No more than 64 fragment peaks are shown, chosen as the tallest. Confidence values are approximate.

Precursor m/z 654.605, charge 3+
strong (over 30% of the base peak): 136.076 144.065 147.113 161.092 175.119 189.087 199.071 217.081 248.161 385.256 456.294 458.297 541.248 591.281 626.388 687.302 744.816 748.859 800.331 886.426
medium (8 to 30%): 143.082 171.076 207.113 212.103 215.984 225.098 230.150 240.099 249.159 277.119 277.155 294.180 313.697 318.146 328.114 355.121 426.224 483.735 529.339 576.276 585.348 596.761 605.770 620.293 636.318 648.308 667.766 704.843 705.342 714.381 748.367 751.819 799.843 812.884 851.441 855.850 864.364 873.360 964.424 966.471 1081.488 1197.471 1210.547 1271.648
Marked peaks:
mz,ion
175.119,y1 +R
385.256,y3 +PI
456.294,y4 +A
714.381,y6 +EE
851.441,y7 +H
426.224,y7^2
966.471,y8 +D
483.735,y8^2
1081.488,y9 +D
541.248,y9^2
1210.547,y10 +E
605.770,y10^2
687.302,y11^2 +Y
744.816,y12^2 +D
873.360,y14^2 +EQ
217.081,b2 +DT
596.761,y10-18^2
799.843,y13-18^2
800.331,y13-17^2
864.364,y14-18^2
199.071,b2-18
328.114,b3-18
189.087,a2
136.076,imm(Y)
Best candidate: DTEQDYEDDHEEAPIR
Confidence: 99%
Modified residues: none | Chemical formula: C80H116N22O36 | Monoisotopic mass: 1960.7923 Da | Share of listed intensity explained: 43% | Bond coverage: 11 of 15 | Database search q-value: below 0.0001 | Measured neutral mass: 1960.793 Da

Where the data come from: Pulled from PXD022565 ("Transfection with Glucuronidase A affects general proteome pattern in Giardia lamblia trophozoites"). Material from Giardia duodenalis assemblage B was analysed. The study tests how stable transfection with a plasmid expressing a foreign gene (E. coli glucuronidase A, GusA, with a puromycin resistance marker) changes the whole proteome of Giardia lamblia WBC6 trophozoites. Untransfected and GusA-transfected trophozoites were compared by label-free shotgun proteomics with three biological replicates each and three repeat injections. Conditions of this sample: strain: WBC6; material: trophozoites; genotype: wild type (untransfected); medium: modified TYI-S-33. Enzyme: trypsin. Which instrument and fragmentation? Q Exactive HF and HCD.